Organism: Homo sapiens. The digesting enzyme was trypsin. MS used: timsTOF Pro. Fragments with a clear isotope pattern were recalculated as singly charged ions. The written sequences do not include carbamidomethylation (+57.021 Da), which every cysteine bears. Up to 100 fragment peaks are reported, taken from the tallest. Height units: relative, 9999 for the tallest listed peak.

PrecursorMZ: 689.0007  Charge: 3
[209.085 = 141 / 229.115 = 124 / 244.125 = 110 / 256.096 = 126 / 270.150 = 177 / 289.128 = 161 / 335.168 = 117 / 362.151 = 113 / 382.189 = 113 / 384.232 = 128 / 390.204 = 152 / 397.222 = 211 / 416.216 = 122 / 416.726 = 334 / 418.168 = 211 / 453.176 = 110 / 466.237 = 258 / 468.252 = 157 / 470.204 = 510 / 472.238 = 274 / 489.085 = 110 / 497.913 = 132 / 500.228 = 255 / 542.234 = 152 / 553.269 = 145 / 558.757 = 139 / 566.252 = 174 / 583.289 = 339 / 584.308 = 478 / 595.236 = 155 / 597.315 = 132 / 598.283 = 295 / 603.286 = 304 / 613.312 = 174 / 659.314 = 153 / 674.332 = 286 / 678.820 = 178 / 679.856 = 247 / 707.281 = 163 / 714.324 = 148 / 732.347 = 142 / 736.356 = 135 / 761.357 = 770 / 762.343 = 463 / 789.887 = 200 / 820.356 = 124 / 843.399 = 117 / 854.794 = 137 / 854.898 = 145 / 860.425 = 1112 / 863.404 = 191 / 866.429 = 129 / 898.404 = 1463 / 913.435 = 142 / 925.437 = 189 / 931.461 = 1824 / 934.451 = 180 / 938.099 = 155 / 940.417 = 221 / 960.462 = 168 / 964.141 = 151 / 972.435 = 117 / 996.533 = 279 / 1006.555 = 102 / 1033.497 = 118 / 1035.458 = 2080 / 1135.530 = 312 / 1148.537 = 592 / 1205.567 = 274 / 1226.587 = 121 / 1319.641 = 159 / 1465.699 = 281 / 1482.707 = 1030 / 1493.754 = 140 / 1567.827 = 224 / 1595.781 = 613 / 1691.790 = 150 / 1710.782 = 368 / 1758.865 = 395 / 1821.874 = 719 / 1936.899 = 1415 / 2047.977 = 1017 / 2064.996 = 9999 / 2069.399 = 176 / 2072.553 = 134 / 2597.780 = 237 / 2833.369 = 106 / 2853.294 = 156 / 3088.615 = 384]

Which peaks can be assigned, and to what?
ion	m/z
prec	2064.996
y8	1035.458
b9	931.461
y7	898.404
y17	1936.899
b8	860.425
b14	1482.707
b7	761.357
y16	1821.874
b15	1595.781
y3	470.204
b11 2+	584.308
b16	1758.865
y4	583.289
y10 2+	603.286
b14-NH3	1465.699
y10	1205.567
b4	472.238
b9 2+	466.237
b15-NH3 2+	789.887
y15-NH3	1691.790
y15 2+	854.898
y9-H2O 2+	558.757
b8-NH3	843.399
b2	244.125
y3-NH3	453.176

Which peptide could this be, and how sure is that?
  KN(+0.98)LDSTTVAVHGEEIYCK 99%

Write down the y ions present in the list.
y3, y4, y7, y8, y10, y15, y16 and y17.

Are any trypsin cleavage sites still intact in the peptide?
missed=1; after K1.

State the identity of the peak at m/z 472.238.
The peak at m/z 472.238 comes from b4, that is, the first 4 residues (KNLD), charge 1+.

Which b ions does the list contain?
b2, b4, b7, b8, b9, b11, b14, b15 and b16.